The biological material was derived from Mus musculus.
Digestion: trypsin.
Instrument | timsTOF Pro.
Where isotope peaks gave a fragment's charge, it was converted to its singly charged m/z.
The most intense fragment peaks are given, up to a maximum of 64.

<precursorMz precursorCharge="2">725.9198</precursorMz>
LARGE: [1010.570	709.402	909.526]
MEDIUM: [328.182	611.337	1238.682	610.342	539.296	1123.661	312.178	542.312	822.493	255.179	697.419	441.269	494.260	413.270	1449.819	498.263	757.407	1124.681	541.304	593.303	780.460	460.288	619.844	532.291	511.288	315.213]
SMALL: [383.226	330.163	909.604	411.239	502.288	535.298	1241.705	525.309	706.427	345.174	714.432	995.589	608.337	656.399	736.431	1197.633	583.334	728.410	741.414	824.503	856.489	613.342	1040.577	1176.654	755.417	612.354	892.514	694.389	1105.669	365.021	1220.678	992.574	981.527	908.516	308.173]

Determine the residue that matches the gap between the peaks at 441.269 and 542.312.
The peaks are 101.043 apart, matching threonine (T) with residue mass 101.048.

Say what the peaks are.
1010.570 → y10
709.402 → y7
909.526 → y9
328.182 → b3
611.337 → b6-H2O
1238.682 → y12
610.342 → y6
539.296 → y5
1123.661 → y11
312.178 → y2
542.312 → b5
822.493 → y8
441.269 → b4
619.844 → y12^2+
330.163 → int. DIT
411.239 → y3
892.514 → y9-NH3
1105.669 → y11-H2O
1220.678 → y12-H2O
992.574 → y10-H2O
308.173 → int. AVH

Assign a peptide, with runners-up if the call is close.
VIDITSLVAGAVHR (secure, 99%)

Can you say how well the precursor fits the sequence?
theoretical_mz=725.9225; error=-3.7 ppm.

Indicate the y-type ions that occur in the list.
y2, y3, y5, y6, y7, y8, y9, y10, y11 and y12.

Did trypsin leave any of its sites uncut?
Count: 0.